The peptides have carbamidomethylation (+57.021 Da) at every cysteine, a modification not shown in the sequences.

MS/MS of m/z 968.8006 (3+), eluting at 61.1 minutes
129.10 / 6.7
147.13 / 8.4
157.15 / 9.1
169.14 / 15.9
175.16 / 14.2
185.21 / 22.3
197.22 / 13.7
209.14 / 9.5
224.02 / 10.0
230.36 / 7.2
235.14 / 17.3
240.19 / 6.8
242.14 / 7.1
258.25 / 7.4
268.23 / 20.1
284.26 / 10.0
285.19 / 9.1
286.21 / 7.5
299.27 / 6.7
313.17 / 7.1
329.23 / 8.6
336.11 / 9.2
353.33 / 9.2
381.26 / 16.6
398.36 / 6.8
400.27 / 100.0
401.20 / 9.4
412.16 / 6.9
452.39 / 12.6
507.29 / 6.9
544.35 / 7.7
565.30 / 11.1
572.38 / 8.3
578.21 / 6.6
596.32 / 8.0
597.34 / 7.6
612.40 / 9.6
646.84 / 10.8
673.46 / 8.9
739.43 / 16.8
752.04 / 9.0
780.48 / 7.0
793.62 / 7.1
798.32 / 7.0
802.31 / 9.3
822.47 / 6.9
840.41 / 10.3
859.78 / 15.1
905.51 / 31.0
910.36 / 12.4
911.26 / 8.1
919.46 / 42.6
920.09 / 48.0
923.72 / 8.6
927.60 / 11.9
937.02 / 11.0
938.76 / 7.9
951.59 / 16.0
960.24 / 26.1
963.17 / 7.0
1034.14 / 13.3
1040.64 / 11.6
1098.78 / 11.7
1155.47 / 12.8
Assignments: y1-H2O (157.15); y1 (175.16); b3 (242.14); y4²⁺ (258.25); b4 (329.23); y3 (400.27); y3+i (401.20); b6-H2O (507.29); b7 (596.32); y5 (612.40); y12²⁺ (646.84); y14²⁺ (752.04); y15-H2O²⁺ (793.62); y15²⁺ (802.31); y8-H2O (822.47); y8 (840.41); y25³⁺ (859.78); y9-NH3 or y17-H2O²⁺ (910.36); y17²⁺ (919.46); y9 (927.60); parent-H2O³⁺ (963.17); y20²⁺ (1034.14); y10 (1040.64); y21²⁺ (1098.78); y11 (1155.47)
Shortlist:
1. GSPSPVALEGGDPHTPLHDLSGGNPDPQR: 0.99
Monoisotopic mass: 2903.3798 Da
Precursor mass error: +0.1 ppm
Matched intensity: 44%
Precursor neutral mass: 2903.380 Da
Residues the ladder does not order: G1-P3, P5-A7, G10-D12, P13-H14, P16-L17, G22-N24, P27-Q28

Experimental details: The sample: organism: Salmonella enterica serovar Typhimurium; material: cells; medium: M9CA medium with glucose. The protein sample was treated with trypsin for digestion. Measurements were performed with Orbitrap Fusion Lumos as the instrument. Expect fragment mass errors of up to 0.5 m/z.